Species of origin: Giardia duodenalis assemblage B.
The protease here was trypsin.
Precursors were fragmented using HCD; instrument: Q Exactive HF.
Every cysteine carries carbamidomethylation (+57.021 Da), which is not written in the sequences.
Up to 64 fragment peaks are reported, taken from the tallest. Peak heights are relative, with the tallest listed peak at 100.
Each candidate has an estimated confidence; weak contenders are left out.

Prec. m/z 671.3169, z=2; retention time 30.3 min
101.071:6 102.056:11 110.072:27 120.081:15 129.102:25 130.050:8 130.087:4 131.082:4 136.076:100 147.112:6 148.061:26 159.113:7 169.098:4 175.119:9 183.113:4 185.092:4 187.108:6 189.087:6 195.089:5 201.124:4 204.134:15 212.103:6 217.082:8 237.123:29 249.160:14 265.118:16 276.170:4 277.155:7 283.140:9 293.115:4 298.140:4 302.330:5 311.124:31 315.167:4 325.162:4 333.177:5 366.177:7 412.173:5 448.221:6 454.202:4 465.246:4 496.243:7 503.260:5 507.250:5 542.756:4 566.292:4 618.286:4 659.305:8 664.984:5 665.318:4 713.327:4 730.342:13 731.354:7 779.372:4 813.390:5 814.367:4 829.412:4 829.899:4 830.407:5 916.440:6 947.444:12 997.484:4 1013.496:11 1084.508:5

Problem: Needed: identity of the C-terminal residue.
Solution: Glutamate, written E.

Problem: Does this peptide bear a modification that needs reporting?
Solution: No reportable modification.

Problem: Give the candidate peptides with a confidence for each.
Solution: LYGNPNATVTYE - high

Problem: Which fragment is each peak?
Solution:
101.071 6 n/a
102.056 11 imm E
110.072 27 n/a
120.081 15 n/a
129.102 25 n/a
130.050 8 y1-H2O
130.087 4 n/a
131.082 4 n/a
136.076 100 imm Y
147.112 6 n/a
148.061 26 y1
159.113 7 n/a
169.098 4 n/a
175.119 9 n/a
183.113 4 internal-TV-H2O
185.092 4 n/a
187.108 6 n/a
189.087 6 n/a
195.089 5 n/a
201.124 4 internal-TV
204.134 15 n/a
212.103 6 internal-NP
217.082 8 n/a
237.123 29 internal-TY-CO
249.160 14 a2
265.118 16 internal-TY
276.170 4 n/a
277.155 7 b2
283.140 9 internal-PNA
293.115 4 y2-H2O
298.140 4 n/a
302.330 5 n/a
311.124 31 y2
315.167 4 n/a
325.162 4 n/a
333.177 5 n/a
366.177 7 n/a
412.173 5 y3
448.221 6 b4
454.202 4 n/a
465.246 4 n/a
496.243 7 n/a
503.260 5 n/a
507.250 5 n/a
542.756 4 n/a
566.292 4 n/a
618.286 4 n/a
659.305 8 b6
664.984 5 n/a
665.318 4 y6-H2O
713.327 4 b7-NH3
730.342 13 b7
731.354 7 n/a
779.372 4 y7-H2O
813.390 5 b8-H2O
814.367 4 b8-NH3
829.412 4 n/a
829.899 4 n/a
830.407 5 n/a
916.440 6 n/a
947.444 12 n/a
997.484 4 n/a
1013.496 11 b10-H2O
1084.508 5 n/a

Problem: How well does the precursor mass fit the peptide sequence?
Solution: Error in ppm: -4.2 (calculated m/z 671.3197).